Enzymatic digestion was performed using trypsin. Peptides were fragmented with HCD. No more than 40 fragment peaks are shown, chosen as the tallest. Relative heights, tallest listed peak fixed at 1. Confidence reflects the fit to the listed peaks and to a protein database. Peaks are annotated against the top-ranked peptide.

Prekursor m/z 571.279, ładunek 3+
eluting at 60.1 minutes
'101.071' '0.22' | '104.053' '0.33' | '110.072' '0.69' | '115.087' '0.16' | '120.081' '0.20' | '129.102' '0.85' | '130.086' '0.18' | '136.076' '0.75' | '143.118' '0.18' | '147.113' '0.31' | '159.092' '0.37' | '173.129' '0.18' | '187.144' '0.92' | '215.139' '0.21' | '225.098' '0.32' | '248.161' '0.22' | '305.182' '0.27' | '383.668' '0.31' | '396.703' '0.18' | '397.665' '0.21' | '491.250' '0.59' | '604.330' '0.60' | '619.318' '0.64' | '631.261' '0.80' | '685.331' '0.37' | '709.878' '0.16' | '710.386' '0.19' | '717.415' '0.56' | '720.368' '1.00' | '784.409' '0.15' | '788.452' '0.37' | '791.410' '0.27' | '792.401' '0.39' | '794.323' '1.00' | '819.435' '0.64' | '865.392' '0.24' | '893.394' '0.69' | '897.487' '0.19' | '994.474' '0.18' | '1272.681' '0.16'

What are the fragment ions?
147.113 y1, 305.182 y3, 619.318 y6, 720.368 y7, 819.435 y8, 631.261 b6, 794.323 b7, 397.665 b7(2+), 893.394 b8, 129.102 y1-H2O, 130.086 y1-NH3, 101.071 a2, 136.076 immonium Y, 159.092 immonium W

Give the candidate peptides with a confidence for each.
  AGRC[+57.0215]ADYVVTGAWSAK 0.99

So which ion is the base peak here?
The peak at m/z 720.368 comes from y7, that is, the last 7 residues (TGAWSAK), charge 1+.

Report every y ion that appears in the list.
y1, y3, y6, y7 and y8.

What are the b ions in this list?
b6, b7 and b8.

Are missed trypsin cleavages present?
1, namely after R3.